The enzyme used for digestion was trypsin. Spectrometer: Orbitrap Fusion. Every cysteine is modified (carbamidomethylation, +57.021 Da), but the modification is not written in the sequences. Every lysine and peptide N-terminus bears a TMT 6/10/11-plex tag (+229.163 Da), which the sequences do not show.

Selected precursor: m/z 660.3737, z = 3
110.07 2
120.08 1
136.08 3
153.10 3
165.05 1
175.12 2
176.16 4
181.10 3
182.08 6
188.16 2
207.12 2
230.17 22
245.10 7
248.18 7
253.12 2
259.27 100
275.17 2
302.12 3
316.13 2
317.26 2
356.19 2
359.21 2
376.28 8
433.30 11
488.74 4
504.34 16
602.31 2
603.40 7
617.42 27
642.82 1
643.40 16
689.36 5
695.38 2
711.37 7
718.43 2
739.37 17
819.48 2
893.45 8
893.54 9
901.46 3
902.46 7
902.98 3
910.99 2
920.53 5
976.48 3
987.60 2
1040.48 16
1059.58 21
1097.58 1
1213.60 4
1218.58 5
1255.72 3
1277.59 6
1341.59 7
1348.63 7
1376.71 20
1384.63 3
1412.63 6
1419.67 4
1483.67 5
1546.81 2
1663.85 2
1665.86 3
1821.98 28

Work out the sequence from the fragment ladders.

From precursor m/z 660.3737 and charge 3+, the neutral mass comes to 1978.099 Da.

The y-ion series, read from the C-terminus, with a start of 19.018 (water plus a proton):
y1 376.28: +357.26 = K(+229.16)
y2 433.30: +57.02 = G
y3 504.34: +71.04 = A
y4 603.40: +99.06 = V
y5 718.43: +115.03 = D
y6 819.48: +101.05 = T
y7 920.53: +101.05 = T
Remaining mass between the last y ion and MH+: 1058.58 = an unread stretch

Reading from the N-terminal end, the b series starts at a proton (1.007):
b1 359.21: +358.20 = E with the terminal +229.16
b 1059.58: +700.37 = an unread stretch
b 1376.71: +317.13 = a gap that could be M + W
b 1546.81: +170.10 = a gap that could be A + V, or G + L/I
Delta mass, final b ion to full peptide (MH+ minus water): 414.29 = a gap that could be G + K(+229.16)

So far the sequence reads E[gap 700.37]TTDVAGK, with masses in place of the unread parts.

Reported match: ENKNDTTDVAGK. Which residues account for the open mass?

- NK(tmt)ND: calculated 700.371, observed 700.37
Peptide mass: 1978.094 Da (calculated).

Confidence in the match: 99%
Explained peaks: {"230.17": "intact tag", "359.21": "b1+", "376.28": "y1+", "433.30": "y2+", "504.34": "y3+", "603.40": "y4+", "718.43": "y5+", "819.48": "y6+", "920.53": "y7+", "1059.58": "b5+", "1376.71": "b8+", "1546.81": "b10+"}